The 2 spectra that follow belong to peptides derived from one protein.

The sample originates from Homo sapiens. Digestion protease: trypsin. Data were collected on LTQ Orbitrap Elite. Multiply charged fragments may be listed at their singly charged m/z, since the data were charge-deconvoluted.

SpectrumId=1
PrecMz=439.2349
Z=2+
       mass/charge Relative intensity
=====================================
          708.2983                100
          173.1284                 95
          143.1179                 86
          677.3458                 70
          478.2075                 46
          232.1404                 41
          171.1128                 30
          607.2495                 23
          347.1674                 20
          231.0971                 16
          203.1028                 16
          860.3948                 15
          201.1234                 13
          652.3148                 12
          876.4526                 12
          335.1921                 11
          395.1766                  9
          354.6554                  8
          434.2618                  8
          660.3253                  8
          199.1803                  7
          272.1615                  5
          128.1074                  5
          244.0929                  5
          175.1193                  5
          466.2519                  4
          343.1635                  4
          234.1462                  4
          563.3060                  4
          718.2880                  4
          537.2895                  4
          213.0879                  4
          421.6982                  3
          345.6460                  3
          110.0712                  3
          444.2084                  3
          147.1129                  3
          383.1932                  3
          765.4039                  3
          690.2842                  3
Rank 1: SINEVTSK
Estimated confidence: very high, 99%
Close rivals: nothing close
Marked peaks: 147.1129 -> y1 | 173.1284 -> a2 | 201.1234 -> b2 | 234.1462 -> y2 | 335.1921 -> y3 | 343.1635 -> int. NEV | 434.2618 -> y4 | 444.2084 -> b4 | 563.3060 -> y5 | 660.3253 -> y6-17 | 677.3458 -> y6

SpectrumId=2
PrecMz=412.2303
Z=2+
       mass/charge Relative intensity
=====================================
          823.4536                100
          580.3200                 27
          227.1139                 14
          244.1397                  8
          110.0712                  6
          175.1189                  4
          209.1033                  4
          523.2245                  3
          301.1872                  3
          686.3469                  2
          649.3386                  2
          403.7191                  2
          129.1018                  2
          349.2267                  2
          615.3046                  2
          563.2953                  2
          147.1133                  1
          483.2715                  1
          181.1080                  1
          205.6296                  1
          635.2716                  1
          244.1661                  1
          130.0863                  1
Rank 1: SRPPPNR
Estimated confidence: high, 90%
Close rivals: nothing close
Marked peaks: 175.1189 -> y1 | 227.1139 -> b2-17 | 244.1397 -> b2 | 403.7191 -> p-17^2 | 483.2715 -> y4 | 563.2953 -> y5-17 | 580.3200 -> y5 | 649.3386 -> b6 | 823.4536 -> p

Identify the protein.
Fragile X messenger ribonucleoprotein 1 (FMR1, Q06787).

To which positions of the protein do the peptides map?
SINEVTSK (172-179), SRPPPNR (448-454).

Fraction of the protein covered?
15 of 632 residues, which is 2%.